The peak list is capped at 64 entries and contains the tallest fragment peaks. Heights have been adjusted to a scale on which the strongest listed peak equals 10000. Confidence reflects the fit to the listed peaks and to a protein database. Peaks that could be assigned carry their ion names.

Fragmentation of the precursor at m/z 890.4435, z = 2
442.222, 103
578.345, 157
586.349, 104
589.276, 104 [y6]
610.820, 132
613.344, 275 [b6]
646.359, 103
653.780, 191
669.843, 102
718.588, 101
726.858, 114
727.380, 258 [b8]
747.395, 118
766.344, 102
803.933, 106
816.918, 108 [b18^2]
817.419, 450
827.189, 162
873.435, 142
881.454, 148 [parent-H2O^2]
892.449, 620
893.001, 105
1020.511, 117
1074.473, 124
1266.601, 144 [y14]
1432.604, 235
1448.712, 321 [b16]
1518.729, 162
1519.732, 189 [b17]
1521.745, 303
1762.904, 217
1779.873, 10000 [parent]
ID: AAWGKVGGQAGAHGAEALE
Confidence: 0.90
Also possible: -
Monoisotopic mass: 1778.8700 Da | Mass error: +1.4 ppm | Intensity explained: 74% | Bonds covered: 7 of 18 | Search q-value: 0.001 | Neutral mass: 1778.872 Da | Order taken from the database: A1-K5, Q9-H13, G14-E16

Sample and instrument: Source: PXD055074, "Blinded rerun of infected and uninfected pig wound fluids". The sample was taken from Sus scrofa domesticus. Sample details: material: wound fluid from dressing; time: 24 hours post infection (day 1); extract: endogenous peptides (30 kDa filtrate). The peptides come from proteins digested with trypsin. Mass spectrometer: timsTOF HT.